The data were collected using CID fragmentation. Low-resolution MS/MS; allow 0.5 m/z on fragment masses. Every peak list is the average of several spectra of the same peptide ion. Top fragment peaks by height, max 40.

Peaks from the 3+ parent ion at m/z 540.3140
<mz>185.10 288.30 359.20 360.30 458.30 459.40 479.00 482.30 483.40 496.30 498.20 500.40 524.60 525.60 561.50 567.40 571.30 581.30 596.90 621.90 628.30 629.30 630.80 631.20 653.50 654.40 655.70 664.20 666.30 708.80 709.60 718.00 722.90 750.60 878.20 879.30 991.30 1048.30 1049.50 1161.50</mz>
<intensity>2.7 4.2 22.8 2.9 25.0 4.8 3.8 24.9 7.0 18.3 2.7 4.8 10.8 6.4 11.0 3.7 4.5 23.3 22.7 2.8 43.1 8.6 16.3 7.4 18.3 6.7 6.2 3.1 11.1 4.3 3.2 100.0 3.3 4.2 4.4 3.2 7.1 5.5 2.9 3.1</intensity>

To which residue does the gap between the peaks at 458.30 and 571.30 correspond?
The spacing comes out at 113.00. That corresponds to leucine or isoleucine (L/I), residue mass 113.08.

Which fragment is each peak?
288.30 y_2, 359.20 y_3, 458.30 y_4, 571.30 y_5, 628.30 y_6, 561.50 y_11^2, 596.90 y_12^2, 653.50 y_13^2, 718.00 y_14^2, 479.00 y_14^3, 185.10 b_2, 498.20 b_5, 878.20 b_9, 991.30 b_10, 496.30 b_10^2, 1048.30 b_11, 524.60 b_11^2, 1161.50 b_12, 581.30 b_12^2, 630.80 b_13^2, 722.90 b_15^2, 708.80 y_14-H2O^2, 621.90 b_13-H2O^2, 666.30 b_14^2 or b_7-H2O, 360.30 y_3 M+1, 459.40 y_4 M+1, 629.30 y_6 M+1, 879.30 b_9 M+1, 1049.50 b_11 M+1

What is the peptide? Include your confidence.
AIELAADHGIGLVALR, 99%

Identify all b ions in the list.
b2, b5, b9, b10, b11, b12, b13 and b15.